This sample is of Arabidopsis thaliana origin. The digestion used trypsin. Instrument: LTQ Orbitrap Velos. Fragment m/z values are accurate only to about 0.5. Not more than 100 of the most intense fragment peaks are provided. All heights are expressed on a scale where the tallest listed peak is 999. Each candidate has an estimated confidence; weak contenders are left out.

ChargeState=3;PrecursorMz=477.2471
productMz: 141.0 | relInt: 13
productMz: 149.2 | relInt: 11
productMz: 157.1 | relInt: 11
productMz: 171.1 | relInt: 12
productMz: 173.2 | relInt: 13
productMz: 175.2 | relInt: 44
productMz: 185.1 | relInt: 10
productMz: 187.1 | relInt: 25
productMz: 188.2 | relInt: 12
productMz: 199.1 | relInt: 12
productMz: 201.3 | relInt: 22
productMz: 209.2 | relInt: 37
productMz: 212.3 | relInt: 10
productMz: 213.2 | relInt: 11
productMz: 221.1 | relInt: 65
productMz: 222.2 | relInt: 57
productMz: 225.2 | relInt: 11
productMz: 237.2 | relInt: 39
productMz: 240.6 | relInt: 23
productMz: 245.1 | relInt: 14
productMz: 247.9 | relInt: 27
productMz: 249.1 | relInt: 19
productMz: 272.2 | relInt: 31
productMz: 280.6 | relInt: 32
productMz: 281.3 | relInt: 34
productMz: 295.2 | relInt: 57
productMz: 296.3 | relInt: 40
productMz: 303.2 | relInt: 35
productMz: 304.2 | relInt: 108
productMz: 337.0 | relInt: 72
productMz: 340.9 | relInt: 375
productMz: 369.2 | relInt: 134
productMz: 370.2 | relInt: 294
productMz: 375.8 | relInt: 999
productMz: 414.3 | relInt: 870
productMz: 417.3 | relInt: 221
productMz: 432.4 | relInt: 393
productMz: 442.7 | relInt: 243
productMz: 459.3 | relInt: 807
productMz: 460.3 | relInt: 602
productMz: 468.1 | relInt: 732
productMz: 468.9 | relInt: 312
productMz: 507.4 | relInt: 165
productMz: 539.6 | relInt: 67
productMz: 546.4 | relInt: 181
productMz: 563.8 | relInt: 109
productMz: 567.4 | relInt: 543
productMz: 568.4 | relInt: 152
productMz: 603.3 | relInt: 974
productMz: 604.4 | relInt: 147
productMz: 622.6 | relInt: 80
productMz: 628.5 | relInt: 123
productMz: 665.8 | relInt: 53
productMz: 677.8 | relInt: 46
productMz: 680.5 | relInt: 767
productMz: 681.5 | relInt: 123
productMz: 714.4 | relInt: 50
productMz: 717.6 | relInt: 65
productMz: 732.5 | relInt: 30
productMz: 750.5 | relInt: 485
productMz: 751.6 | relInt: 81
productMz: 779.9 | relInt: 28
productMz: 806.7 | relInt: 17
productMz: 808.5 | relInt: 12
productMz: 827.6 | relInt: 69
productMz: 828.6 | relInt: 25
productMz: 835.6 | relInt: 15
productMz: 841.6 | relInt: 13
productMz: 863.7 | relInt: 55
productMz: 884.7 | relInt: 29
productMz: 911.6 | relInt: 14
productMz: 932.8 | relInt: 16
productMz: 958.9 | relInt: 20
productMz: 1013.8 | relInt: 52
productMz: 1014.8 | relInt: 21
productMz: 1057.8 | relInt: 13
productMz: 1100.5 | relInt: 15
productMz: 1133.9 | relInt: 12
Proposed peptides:
* HNAMILFGEIER [firm, 99%]
Modified residues: none | Monoisotopic mass: 1428.7184 Da | Precursor mass error: +0.8 ppm | Share of listed intensity explained: 64% | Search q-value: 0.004 | Termini: one end was not made by the enzyme | Order not fixed by the main ion series: H1-I5
Annotated peaks: 175.2 is y1; 209.2 is y3(2+); 295.2 is a3; 304.2 is y2; 340.9 is b6(2+); 375.8 is y6(2+); 414.3 is b7(2+); 417.3 is y3; 432.4 is y7(2+); 442.7 is b8(2+); 507.4 is b9(2+); 546.4 is y4; 563.8 is b10(2+); 567.4 is b5; 568.4 is b5 13C; 603.3 is y5; 604.4 is y5 13C; 628.5 is b11(2+); 680.5 is b6; 681.5 is b6 13C; 732.5 is y6-18; 750.5 is y6; 751.6 is y6 13C; 827.6 is b7; 828.6 is b7 13C; 863.7 is y7; 884.7 is b8